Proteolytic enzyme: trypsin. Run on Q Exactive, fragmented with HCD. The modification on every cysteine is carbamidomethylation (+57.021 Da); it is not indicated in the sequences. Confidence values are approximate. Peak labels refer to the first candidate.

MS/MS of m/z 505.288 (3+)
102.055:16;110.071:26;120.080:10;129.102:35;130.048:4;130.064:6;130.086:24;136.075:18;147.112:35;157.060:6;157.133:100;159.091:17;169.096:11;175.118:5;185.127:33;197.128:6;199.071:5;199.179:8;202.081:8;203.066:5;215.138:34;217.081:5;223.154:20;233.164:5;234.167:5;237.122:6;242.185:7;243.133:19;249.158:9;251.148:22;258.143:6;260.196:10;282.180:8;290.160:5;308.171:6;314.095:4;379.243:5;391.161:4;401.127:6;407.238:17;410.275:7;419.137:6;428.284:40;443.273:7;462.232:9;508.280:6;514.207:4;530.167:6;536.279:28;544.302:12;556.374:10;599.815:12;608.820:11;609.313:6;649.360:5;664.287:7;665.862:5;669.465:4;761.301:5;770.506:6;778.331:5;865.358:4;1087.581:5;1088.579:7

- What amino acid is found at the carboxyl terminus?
  Lysine, symbol K.

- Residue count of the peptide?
  Residues: 14.

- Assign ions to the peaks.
  y1 +K	147.11
y2 +L	260.20
y4 +PA	428.28
y5 +K	556.37
y6 +L	669.47
y7 +T	770.51
y8^2 +D	443.27
y10 +SD	1087.58
y10^2	544.30
y11^2 +E	608.82
b2 +AL	185.13
y1-H2O	129.10
y1-NH3	130.09
y2-H2O	242.19
y4-H2O	410.28
y11-H2O^2	599.82
a2	157.13
internal PAL	282.18
internal SDDT	419.14
immonium E	102.06
y10 isotope	1088.58

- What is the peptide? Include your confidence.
  ALIESDDTLKPALK (confidence 99%)